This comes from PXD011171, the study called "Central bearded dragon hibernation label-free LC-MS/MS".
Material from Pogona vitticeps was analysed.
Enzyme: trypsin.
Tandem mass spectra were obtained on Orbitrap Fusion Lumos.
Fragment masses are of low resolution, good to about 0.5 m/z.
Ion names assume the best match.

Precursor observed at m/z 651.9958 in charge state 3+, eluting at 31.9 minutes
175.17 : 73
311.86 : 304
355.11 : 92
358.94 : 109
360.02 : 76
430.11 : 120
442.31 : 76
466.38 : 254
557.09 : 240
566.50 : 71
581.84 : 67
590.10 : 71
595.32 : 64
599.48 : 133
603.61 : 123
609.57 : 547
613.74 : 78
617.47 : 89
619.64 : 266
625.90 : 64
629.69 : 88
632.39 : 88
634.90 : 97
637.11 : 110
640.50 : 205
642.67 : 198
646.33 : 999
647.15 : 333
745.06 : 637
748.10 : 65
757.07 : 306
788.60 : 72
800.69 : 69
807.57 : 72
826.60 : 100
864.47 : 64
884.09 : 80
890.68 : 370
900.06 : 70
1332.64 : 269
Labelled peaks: 175.17 [y1 +R], 311.86 [y4^2 +YRK], 757.07 [y14^2], 595.32 [y16^3 +DR], 609.57 [b13^2], 1332.64 [b14 +D], 826.60 [b16^2 +YR], 890.68 [b17^2 +K], 807.57 [y6-17], 557.09 [y15^3 or b12-18^2], 646.33 [parent-18^3]
Possible sequences:
  GLDRPSSSASTASDYRKR, 90%
Modifications: none; Chemical formula: C79H132N28O30; Share of listed intensity explained: 46%; Organism: Pogona vitticeps; Precursor neutral mass: 1952.966 Da; Residues the ladder does not order: G1-L2, D3-R4, P5-S13, Y15-R16